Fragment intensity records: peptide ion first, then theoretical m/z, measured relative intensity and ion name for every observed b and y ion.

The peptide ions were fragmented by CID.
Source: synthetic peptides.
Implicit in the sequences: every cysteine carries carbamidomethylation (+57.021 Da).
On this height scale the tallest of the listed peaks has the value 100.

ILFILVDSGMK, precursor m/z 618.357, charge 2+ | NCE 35
227.175:21% <b_2>;
269.121:1% <y_5^2+>;
278.153:2% <y_2>;
335.175:7% <y_3>;
374.244:28% <b_3>;
375.197:8% <y_7^2+>;
422.207:12% <y_4>;
487.328:35% <b_4>;
505.273:27% <y_9^2+>;
537.234:32% <y_5>;
600.412:64% <b_5>;
636.302:72% <y_6>;
699.480:21% <b_6>;
749.386:71% <y_7>;
814.507:9% <b_7>;
862.470:38% <y_8>;
901.539:6% <b_8>;
958.561:3% <b_9>;
1009.539:100% <y_9>;
1089.601:12% <b_10>;
1122.623:3% <y_10>

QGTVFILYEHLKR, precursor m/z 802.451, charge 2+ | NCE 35
287.135:5% <b_3>;
303.214:8% <y_2>;
386.203:2% <b_4>;
416.298:9% <y_3>;
423.235:1% <y_6^2+>;
479.777:4% <y_7^2+>;
533.272:2% <b_5>;
536.319:6% <y_8^2+>;
553.357:44% <y_4>;
594.806:1% <b_10^2+>;
609.853:19% <y_9^2+>;
646.356:4% <b_6>;
651.348:1% <b_11^2+>;
659.388:7% <y_10^2+>;
682.399:37% <y_5>;
709.911:9% <y_11^2+>;
715.396:2% <b_12^2+>;
738.422:13% <y_12^2+>;
759.440:8% <b_7>;
845.463:79% <y_6>;
922.503:2% <b_8>;
958.547:100% <y_7>;
1051.546:3% <b_9>;
1071.631:51% <y_8>;
1188.605:5% <b_10>;
1218.699:49% <y_9>;
1301.689:7% <b_11>;
1317.768:12% <y_10>;
1418.815:2% <y_11>;
1429.784:9% <b_12>;
1475.837:1% <y_12>

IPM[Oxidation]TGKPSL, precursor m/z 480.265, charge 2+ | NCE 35
211.144:2% <b_2>;
219.134:1% <y_2>;
251.155:1% <y_5^2+>;
316.187:3% <y_3>;
358.180:2% <b_3>;
371.202:1% <b_7^2+>;
375.197:4% <y_7^2+>;
414.718:9% <b_8^2+>;
423.723:100% <y_8^2+>;
444.282:1% <y_4>;
459.227:1% <b_4>;
501.303:3% <y_5>;
516.249:1% <b_5>;
602.351:4% <y_6>;
644.344:2% <b_6>;
741.396:1% <b_7>;
749.386:6% <y_7>;
828.428:1% <b_8>;
846.439:2% <y_8>

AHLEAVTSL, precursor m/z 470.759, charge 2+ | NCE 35
132.102:1% <y_1>;
209.103:2% <b_2>;
219.134:37% <y_2>;
226.119:1% <b_4^2+>;
261.637:1% <b_5^2+>;
311.171:1% <b_6^2+>;
320.182:68% <y_3>;
322.187:1% <b_3>;
361.695:2% <b_7^2+>;
405.211:14% <b_8^2+>;
419.250:7% <y_4>;
435.240:1% <y_8^2+>;
451.230:3% <b_4>;
490.287:3% <y_5>;
522.267:7% <b_5>;
619.330:1% <y_6>;
621.336:100% <b_6>;
722.383:59% <b_7>;
732.414:1% <y_7>;
809.415:33% <b_8>

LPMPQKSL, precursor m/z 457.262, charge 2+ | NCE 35
132.102:1% <y_1>;
211.144:12% <b_2>;
219.134:10% <y_2>;
238.147:1% <y_4^2+>;
286.674:3% <y_5^2+>;
342.185:11% <b_3>;
347.229:4% <y_3>;
348.199:3% <b_6^2+>;
352.194:27% <y_6^2+>;
391.715:9% <b_7^2+>;
400.720:100% <y_7^2+>;
439.237:6% <b_4>;
475.287:2% <y_4>;
567.296:4% <b_5>;
572.340:70% <y_5>;
695.391:18% <b_6>;
703.381:28% <y_6>;
782.423:2% <b_7>;
800.433:10% <y_7>

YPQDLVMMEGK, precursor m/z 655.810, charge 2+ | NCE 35
204.134:4% <y_2>;
261.123:5% <b_2>;
298.133:1% <y_5^2+>;
333.177:3% <y_3>;
389.182:3% <b_3>;
404.209:1% <y_7^2+>;
461.722:1% <y_8^2+>;
464.217:9% <y_4>;
504.209:8% <b_4>;
525.752:8% <y_9^2+>;
574.278:100% <y_10^2+>;
595.258:24% <y_5>;
617.293:6% <b_5>;
694.326:19% <y_6>;
716.361:8% <b_6>;
807.410:15% <y_7>;
847.402:4% <b_7>;
922.437:27% <y_8>;
978.442:4% <b_8>;
1050.496:25% <y_9>;
1107.485:12% <b_9>;
1147.549:4% <y_10>;
1164.506:2% <b_10>

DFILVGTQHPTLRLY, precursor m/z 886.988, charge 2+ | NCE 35
263.103:7% <b_2>;
295.165:1% <y_2>;
376.187:27% <b_3>;
450.259:1% <y_7^2+>;
451.266:11% <y_3>;
489.271:20% <b_4>;
506.267:1% <b_9^2+>;
514.288:1% <y_8^2+>;
554.793:1% <b_10^2+>;
564.350:6% <y_4>;
564.812:6% <y_9^2+>;
588.339:11% <b_5>;
593.322:7% <y_10^2+>;
605.317:2% <b_11^2+>;
642.857:7% <y_11^2+>;
645.361:4% <b_6>;
665.398:6% <y_5>;
699.399:14% <y_12^2+>;
739.909:26% <b_13^2+>;
746.408:6% <b_7>;
762.451:100% <y_6>;
829.475:23% <y_14^2+>;
874.467:1% <b_8>;
899.510:45% <y_7>;
1011.526:41% <b_9>;
1027.568:14% <y_8>;
1108.579:2% <b_10>;
1128.616:16% <y_9>;
1185.637:85% <y_10>;
1209.626:3% <b_11>;
1284.706:26% <y_11>;
1322.710:7% <b_12>;
1397.790:9% <y_12>;
1478.811:1% <b_13>;
1510.874:1% <y_13>;
1591.896:1% <b_14>

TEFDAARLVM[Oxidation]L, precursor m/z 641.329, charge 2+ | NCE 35
231.098:8% <b_2>;
279.137:45% <y_2>;
378.166:12% <b_3>;
378.206:12% <y_3>;
395.236:1% <y_7^2+>;
396.188:1% <b_7^2+>;
452.730:1% <b_8^2+>;
452.750:1% <y_8^2+>;
491.290:6% <y_4>;
493.193:4% <b_4>;
502.264:4% <b_9^2+>;
526.284:19% <y_9^2+>;
564.230:4% <b_5>;
575.782:96% <b_10^2+>;
590.805:1% <y_10^2+>;
635.267:1% <b_6>;
647.391:6% <y_5>;
718.428:10% <y_6>;
789.465:7% <y_7>;
791.368:10% <b_7>;
904.452:26% <b_8>;
904.492:26% <y_8>;
1003.521:100% <b_9>;
1051.560:23% <y_9>;
1150.556:1% <b_10>;
1180.603:1% <y_10>

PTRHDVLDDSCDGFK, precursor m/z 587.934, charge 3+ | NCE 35
178.108:1% <b_3^2+>;
199.108:1% <b_2>;
246.638:2% <b_4^2+>;
294.181:2% <y_2>;
304.151:63% <b_5^2+>;
351.203:20% <y_3>;
353.685:100% <b_6^2+>;
355.209:7% <b_3>;
357.150:1% <y_6^2+>;
410.227:78% <b_7^2+>;
414.663:2% <y_7^2+>;
466.230:5% <y_4>;
467.741:77% <b_8^2+>;
472.177:2% <y_8^2+>;
492.268:10% <b_4>;
525.254:34% <b_9^2+>;
528.719:11% <y_9^2+>;
568.770:20% <b_10^2+>;
578.253:20% <y_10^2+>;
607.295:19% <b_5>;
626.260:12% <y_5>;
635.766:1% <y_11^2+>;
648.786:2% <b_11^2+>;
704.296:3% <y_12^2+>;
706.299:68% <b_12^2+>;
706.363:68% <b_6>;
713.292:28% <y_6>;
734.810:8% <b_13^2+>;
782.346:8% <y_13^2+>;
808.344:24% <b_14^2+>;
819.447:8% <b_7>;
828.319:45% <y_7>;
832.870:11% <y_14^2+>;
934.474:5% <b_8>;
943.346:78% <y_8>;
1049.501:2% <b_9>;
1056.430:40% <y_9>;
1136.533:1% <b_10>;
1155.499:7% <y_10>;
1270.526:1% <y_11>;
1296.564:1% <b_11>;
1468.612:1% <b_13>

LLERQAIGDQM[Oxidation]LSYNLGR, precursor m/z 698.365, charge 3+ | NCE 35
227.175:1% <b_2>;
232.140:12% <y_2>;
311.669:1% <y_5^2+>;
345.224:9% <y_3>;
356.211:2% <b_6^2+>;
356.218:2% <b_3>;
411.727:3% <y_7^2+>;
412.753:7% <b_7^2+>;
441.264:2% <b_8^2+>;
459.267:32% <y_4>;
485.245:15% <y_8^2+>;
498.777:8% <b_9^2+>;
512.319:4% <b_4>;
549.274:22% <y_9^2+>;
562.807:24% <b_10^2+>;
606.788:9% <y_10^2+>;
622.331:58% <y_5>;
635.298:53% <y_11^2+>;
636.324:85% <b_11^2+>;
640.378:8% <b_5>;
691.840:15% <y_12^2+>;
692.866:1% <b_12^2+>;
709.363:100% <y_6>;
711.415:32% <b_6>;
727.359:21% <y_13^2+>;
736.382:42% <b_13^2+>;
791.388:3% <y_14^2+>;
817.914:14% <b_14^2+>;
822.447:57% <y_7>;
824.499:81% <b_7>;
874.935:10% <b_15^2+>;
881.520:8% <b_8>;
931.477:38% <b_16^2+>;
933.960:29% <y_16^2+>;
969.482:27% <y_8>;
990.502:3% <y_17^2+>;
996.547:20% <b_9>;
1097.541:6% <y_9>;
1124.606:10% <b_10>;
1212.568:2% <y_10>;
1269.589:8% <y_11>;
1271.641:4% <b_11>;
1382.673:1% <y_12>;
1384.725:1% <b_12>;
1471.757:1% <b_13>